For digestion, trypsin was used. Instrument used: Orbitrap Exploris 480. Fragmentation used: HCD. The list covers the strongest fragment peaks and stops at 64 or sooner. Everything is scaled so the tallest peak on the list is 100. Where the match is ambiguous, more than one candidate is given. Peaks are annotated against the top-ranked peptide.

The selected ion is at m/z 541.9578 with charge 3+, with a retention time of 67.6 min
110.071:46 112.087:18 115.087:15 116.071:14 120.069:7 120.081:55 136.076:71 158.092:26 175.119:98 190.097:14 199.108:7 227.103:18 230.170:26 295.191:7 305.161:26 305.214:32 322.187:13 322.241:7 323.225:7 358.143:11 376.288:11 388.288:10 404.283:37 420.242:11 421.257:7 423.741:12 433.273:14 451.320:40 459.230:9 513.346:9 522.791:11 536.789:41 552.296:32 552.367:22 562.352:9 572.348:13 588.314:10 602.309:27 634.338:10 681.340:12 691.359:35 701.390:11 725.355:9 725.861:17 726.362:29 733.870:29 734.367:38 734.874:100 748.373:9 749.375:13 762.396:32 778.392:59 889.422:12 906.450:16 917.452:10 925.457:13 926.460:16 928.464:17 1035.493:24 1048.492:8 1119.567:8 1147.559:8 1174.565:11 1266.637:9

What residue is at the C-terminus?
R, arginine.

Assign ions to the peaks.
y1 175.119; y6 778.392; imm(F) 120.081; b6²⁺ 536.789; y4 552.296; tag ion 305.214; b7²⁺ 602.309; y1-NH3 158.092; y2-NH3 305.161; y8 1035.493; imm(R-NH3) 112.087; y7 906.450; b1 433.273; y2 322.187; b2-NH3 572.348; y5 681.340; b4²⁺ 423.741; y7-NH3 889.422; int. PEM 358.143; y9-NH3 1174.565; b3-NH3 701.390; y3 421.257; b2²⁺ 295.191

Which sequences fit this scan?
(tmtpro)-QREQPEMVFR - 0.99

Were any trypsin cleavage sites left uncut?
The missed-cleavage count is 1, with no cut after R2.

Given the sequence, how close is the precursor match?
Theory gives m/z 541.9581; the error is then -0.5 ppm.

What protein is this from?
Protein transport protein Sec24D (SEC24D, O94855), residues 992 to 1001.

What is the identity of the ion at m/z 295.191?
The ion at m/z 295.191 is b2²⁺, corresponding to the first 2 residues (QR), charge 2+.